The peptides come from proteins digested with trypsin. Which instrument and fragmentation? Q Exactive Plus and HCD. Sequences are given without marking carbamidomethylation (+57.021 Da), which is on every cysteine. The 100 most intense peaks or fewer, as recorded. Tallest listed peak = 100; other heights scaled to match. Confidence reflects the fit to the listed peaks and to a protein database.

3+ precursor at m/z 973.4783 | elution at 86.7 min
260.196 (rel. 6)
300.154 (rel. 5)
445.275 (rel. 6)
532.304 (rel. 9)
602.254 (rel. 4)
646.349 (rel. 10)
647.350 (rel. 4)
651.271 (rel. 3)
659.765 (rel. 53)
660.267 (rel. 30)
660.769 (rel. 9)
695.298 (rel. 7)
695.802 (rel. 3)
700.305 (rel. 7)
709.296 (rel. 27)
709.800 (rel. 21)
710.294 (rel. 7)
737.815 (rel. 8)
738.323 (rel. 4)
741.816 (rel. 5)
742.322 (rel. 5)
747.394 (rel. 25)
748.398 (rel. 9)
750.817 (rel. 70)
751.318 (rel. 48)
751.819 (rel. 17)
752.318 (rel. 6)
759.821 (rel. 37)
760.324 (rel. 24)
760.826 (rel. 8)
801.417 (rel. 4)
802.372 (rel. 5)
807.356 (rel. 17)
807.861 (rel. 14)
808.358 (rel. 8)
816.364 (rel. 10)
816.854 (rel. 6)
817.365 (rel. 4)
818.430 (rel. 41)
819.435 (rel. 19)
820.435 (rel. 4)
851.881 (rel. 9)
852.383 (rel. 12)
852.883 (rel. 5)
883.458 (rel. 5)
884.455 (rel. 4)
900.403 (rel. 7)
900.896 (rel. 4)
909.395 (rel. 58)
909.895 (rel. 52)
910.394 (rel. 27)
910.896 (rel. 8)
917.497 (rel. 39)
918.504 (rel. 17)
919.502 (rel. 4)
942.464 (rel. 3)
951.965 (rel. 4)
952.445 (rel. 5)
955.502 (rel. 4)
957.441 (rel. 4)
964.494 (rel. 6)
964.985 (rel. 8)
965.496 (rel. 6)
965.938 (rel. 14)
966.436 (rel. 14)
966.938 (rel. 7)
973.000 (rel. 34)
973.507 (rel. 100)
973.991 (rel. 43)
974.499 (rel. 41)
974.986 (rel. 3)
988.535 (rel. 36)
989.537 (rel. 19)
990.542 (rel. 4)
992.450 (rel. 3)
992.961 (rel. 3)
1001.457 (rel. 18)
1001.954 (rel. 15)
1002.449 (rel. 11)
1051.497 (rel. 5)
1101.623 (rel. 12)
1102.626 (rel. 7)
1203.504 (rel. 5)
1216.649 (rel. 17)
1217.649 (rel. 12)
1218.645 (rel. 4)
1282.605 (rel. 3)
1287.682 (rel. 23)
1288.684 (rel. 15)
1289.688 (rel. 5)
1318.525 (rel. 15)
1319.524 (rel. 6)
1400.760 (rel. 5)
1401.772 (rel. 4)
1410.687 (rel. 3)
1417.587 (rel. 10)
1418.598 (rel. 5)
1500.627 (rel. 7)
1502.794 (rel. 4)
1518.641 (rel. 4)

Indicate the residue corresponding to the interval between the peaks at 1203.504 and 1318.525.
Difference 115.021, in line with aspartate (D) (residue mass 115.027).

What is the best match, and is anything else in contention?
SMTSHRSGETEDVTIADLAVATNSGQIK [99%]

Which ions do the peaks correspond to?
y2 (260.196), internal-IAD (300.154), y4 (445.275), y5 (532.304), b11^2 (602.254), y6 (646.349), y6 isotope (647.350), b12^2 (659.765), b12^2 isotope (660.267), b12^2 2nd isotope (660.769), b13-18^2 (700.305), b13^2 (709.296), b13^2 isotope (709.800), y7 (747.394), y7 isotope (748.398), b14-18^2 (750.817), b14-18^2 isotope (751.318), b14-18^2 2nd isotope (751.819), b14-18^2 3rd isotope (752.318), b14^2 (759.821), b14^2 isotope (760.324), b14^2 2nd isotope (760.826), y8-17 (801.417), b15-18^2 (807.356), b15-18^2 isotope (807.861), b15-18^2 2nd isotope (808.358), b15^2 (816.364), y8 (818.430), y8 isotope (819.435), y8 2nd isotope (820.435), b16^2 (851.881), b16^2 isotope (852.383), b16^2 2nd isotope (852.883), b17-18^2 (900.403), b17^2 (909.395), b17^2 isotope (909.895), b17^2 2nd isotope (910.394), b17^2 3rd isotope (910.896), y9 (917.497), y9 isotope (918.504), y9 2nd isotope (919.502), y19-18^2 (964.494), y19-17^2 (964.985), b18^2 (965.938), b18^2 isotope (966.436), b18^2 2nd isotope (966.938), y10 (988.535), y10 isotope (989.537), y10 2nd isotope (990.542), b19-18^2 (992.450), b19-18^2 isotope (992.961), b19^2 (1001.457), b19^2 isotope (1001.954), b19^2 2nd isotope (1002.449), y11 (1101.623), y11 isotope (1102.626), b11 (1203.504), y12 (1216.649), y12 isotope (1217.649), y12 2nd isotope (1218.645), y13 (1287.682), y13 isotope (1288.684), y13 2nd isotope (1289.688), b12 (1318.525), b12 isotope (1319.524), y14 (1400.760), y14 isotope (1401.772), b13 (1417.587), b13 isotope (1418.598), b14-18 (1500.627), b14 (1518.641)

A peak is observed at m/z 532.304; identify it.
You are looking at y5 at m/z 532.304, which corresponds to the last 5 residues (SGQIK), charge 1+.

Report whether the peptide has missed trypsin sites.
After R6; 1 in total.

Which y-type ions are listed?
y2, y4, y5, y6, y7, y8, y9, y10, y11, y12, y13 and y14.

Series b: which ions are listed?
b11, b12, b13, b14, b15, b16, b17, b18 and b19.